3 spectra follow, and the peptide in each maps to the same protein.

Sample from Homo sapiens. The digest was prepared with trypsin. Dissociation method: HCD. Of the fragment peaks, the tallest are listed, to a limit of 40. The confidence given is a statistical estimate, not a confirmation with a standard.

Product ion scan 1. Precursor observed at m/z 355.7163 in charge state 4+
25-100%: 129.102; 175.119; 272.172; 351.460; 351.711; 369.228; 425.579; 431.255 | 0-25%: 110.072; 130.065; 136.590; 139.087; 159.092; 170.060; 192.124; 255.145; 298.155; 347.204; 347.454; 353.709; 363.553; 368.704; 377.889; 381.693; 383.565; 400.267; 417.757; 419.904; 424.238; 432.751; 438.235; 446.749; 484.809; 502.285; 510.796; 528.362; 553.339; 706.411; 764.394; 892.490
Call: KWHRNGIKKPR
Confidence: confident, 99%
Close rivals: -
Matched peaks:
- 110.072: immonium H
- 136.590: y(2)++
- 159.092: immonium W
- 175.119: y(1)+
- 192.124: y(3)-NH3++
- 255.145: y(2)-NH3+
- 272.172: y(2)+
- 298.155: b(2)-NH3+
- 351.460: p-NH3++++
- 351.711: p-NH3++++ isotope
- 369.228: y(9)+++
- 381.693: b(6)-NH3++
- 383.565: b(9)+++
- 400.267: y(3)+
- 431.255: y(10)+++
- 438.235: b(7)-NH3++
- 446.749: b(7)++
- 484.809: y(8)++
- 502.285: b(8)-NH3++
- 510.796: b(8)++
- 528.362: y(4)+
- 553.339: y(9)++
- 892.490: b(7)+

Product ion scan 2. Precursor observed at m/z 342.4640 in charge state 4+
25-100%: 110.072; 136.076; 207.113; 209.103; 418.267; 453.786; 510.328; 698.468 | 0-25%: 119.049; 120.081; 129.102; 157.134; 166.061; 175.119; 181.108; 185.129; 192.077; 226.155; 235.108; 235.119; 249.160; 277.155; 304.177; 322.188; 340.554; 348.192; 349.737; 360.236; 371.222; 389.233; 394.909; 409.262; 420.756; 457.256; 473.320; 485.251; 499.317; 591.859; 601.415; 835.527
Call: LAYIAHPKLGKR
Confidence: confident, 99%
Close rivals: -
Matched peaks:
- 110.072: immonium H
- 136.076: immonium Y
- 157.134: a(2)+
- 175.119: y(1)+
- 181.108: internal AH-CO
- 185.129: b(2)+
- 207.113: internal AY-CO
- 209.103: internal AH
- 226.155: internal PK
- 235.108: internal AY
- 235.119: internal HP
- 249.160: internal YI-CO
- 277.155: internal YI
- 322.188: internal IAH
- 340.554: y(9)+++
- 348.192: b(3)+
- 349.737: y(6)++
- 360.236: y(3)+
- 394.909: y(10)+++
- 418.267: y(7)++
- 453.786: y(8)++
- 473.320: y(4)+
- 485.251: internal YIAH
- 510.328: y(9)++
- 591.859: y(10)++
- 601.415: y(5)+
- 698.468: y(6)+
- 835.527: y(7)+

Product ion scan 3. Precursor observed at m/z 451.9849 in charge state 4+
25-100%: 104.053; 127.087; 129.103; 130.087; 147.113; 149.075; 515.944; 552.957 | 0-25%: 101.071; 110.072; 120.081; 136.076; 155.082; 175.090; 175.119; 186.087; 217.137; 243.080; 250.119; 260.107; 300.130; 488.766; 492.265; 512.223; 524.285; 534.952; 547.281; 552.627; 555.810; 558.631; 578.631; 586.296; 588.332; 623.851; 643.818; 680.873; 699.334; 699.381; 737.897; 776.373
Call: MQANNAKAMSARAEAIK
Confidence: confident, 99%
Close rivals: -
Matched peaks:
- 101.071: immonium Q
- 104.053: immonium M
- 129.103: y(1)-H2O+
- 130.087: y(1)-NH3+
- 147.113: y(1)+
- 186.087: internal AN
- 243.080: b(2)-NH3+
- 260.107: b(2)+
- 300.130: internal ANN
- 488.766: y(9)++
- 492.265: y(14)+++
- 515.944: y(15)+++
- 524.285: y(10)++
- 558.631: y(16)+++
- 588.332: y(11)++
- 623.851: y(12)++
- 680.873: y(13)++
- 737.897: y(14)++

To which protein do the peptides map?
Large ribosomal subunit protein eL29 (RPL29, P47914).

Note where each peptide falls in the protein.
KWHRNGIKKPR (15-25), MQANNAKAMSARAEAIK (57-73), LAYIAHPKLGKR (96-107).

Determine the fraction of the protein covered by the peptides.
The protein has 159 residues and they cover 40 of them (25%).